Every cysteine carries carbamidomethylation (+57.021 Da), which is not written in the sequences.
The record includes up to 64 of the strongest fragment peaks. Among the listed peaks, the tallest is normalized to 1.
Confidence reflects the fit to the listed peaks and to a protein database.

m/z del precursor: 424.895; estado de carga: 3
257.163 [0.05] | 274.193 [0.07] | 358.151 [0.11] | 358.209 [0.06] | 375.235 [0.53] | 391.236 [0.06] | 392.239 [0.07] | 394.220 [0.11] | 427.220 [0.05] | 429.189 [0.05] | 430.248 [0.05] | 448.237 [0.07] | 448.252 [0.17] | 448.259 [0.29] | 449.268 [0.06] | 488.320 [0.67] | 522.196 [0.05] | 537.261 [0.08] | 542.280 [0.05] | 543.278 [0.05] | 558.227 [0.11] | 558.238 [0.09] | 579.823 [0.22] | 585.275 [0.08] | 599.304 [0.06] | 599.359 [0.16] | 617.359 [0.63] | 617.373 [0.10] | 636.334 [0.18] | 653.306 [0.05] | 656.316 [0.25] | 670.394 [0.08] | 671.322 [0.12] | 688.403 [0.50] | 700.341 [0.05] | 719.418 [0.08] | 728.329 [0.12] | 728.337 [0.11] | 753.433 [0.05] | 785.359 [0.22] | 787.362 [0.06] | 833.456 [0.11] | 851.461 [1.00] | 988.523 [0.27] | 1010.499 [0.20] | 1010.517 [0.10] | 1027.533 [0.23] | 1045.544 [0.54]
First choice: GGIGHYAELTVR
ID confidence: 99%
Next best: none in contention
Modified residues: none; Calculated monoisotopic mass: 1271.6622 Da
Explained peaks: y2-NH3 at 257.163, GHY internal at 358.151, y3-NH3 at 358.209, y3 at 375.235, GHYA internal at 429.189, y4 at 488.320, y10++ at 579.823, b6 at 585.275, y5 at 617.359, b7 at 656.316, y6-H2O at 670.394, y6 at 688.403, b8 at 785.359, y7-H2O at 833.456, y7 at 851.461, y8 at 988.523, y9-H2O at 1027.533, y9 at 1045.544

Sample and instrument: Proteins were digested with trypsin. The instrument in this experiment was timsTOF HT.